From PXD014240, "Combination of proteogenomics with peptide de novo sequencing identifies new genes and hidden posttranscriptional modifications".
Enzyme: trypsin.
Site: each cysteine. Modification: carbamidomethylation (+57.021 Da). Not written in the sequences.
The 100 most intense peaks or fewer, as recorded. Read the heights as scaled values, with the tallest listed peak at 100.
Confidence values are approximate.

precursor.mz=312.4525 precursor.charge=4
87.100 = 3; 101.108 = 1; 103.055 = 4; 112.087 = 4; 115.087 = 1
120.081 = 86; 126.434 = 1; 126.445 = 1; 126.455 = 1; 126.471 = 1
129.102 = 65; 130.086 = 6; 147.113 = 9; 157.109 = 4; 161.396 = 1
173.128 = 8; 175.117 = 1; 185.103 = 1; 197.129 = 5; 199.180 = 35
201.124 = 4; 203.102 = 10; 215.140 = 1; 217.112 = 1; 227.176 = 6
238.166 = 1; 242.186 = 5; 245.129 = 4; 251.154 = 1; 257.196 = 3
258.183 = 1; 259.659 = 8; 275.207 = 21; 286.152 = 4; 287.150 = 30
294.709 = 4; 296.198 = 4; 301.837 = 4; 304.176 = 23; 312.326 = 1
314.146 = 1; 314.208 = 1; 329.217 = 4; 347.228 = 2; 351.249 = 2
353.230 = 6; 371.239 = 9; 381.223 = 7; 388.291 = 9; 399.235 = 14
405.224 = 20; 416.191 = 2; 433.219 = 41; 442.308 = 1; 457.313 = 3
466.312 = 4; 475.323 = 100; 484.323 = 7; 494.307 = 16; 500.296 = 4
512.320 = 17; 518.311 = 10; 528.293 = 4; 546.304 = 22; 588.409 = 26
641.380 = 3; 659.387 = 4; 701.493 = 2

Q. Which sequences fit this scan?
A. FRELLISLKK [0.99]

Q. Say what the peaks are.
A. 147.113 y1 +K, 275.207 y2 +K, 388.291 y3 +L, 475.323 y4 +S, 238.166 y4 2+, 588.409 y5 +I, 294.709 y5 2+, 701.493 y6 +L, 351.249 y6 2+, 304.176 b2 +FR, 433.219 b3 +E, 217.112 b3 2+, 546.304 b4 +L, 659.387 b5 +L, 129.102 y1-H2O, 130.086 y1-NH3, 257.196 y2-H2O, 258.183 y2-NH3, 457.313 y4-H2O, 287.150 b2-NH3, 416.191 b3-NH3, 528.293 b4-H2O, 641.380 b5-H2O, 405.224 a3, 518.311 a4, 173.128 int(IS-CO), 199.180 int(LL-CO), 201.124 int(IS), 227.176 int(LL), 242.186 int(LK), 286.152 int(RE), 296.198 int(LIS-H2O), 314.208 int(LIS), 329.217 int(SLK), 381.223 int(REL-H2O), 399.235 int(REL), 512.320 int(RELL), 101.108 imm(K), 112.087 imm(R-NH3), 120.081 imm(F)

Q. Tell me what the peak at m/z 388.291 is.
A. It is y3 at m/z 388.291: the last 3 residues (LKK), charge 1+.

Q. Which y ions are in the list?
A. y1, y2, y3, y4, y5 and y6.